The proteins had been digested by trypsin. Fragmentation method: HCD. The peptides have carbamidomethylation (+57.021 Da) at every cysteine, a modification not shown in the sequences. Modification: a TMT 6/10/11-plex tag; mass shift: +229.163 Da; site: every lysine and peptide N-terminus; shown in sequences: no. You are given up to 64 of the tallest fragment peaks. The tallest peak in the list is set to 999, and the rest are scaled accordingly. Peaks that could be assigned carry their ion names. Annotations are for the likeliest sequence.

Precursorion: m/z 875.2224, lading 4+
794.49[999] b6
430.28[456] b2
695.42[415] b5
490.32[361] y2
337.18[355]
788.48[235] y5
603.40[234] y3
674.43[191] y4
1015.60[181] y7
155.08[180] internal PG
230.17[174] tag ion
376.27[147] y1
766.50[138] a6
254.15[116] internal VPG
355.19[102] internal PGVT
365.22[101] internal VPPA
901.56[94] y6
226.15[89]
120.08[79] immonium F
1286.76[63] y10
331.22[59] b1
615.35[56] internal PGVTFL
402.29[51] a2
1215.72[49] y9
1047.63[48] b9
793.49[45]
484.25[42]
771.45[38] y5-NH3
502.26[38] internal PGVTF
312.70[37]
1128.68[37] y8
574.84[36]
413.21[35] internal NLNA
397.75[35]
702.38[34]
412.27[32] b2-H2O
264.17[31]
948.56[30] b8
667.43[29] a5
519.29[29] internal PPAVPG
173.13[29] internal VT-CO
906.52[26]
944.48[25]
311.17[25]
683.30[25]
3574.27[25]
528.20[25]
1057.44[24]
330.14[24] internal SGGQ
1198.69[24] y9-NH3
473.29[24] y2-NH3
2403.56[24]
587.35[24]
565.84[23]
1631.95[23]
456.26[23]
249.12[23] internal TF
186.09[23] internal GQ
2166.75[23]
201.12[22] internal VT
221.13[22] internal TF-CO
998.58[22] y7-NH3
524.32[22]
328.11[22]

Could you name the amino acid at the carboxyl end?
Lysine (K).

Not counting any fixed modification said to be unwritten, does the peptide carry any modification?
No reportable modification.

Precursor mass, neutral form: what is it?
The expression (m/z − 1.00728) × 4 evaluates to 3496.860 Da.

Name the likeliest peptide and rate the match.
TVPPAVPGVTFLSGGQSEEEASINLNAINK
Confidence: 0.99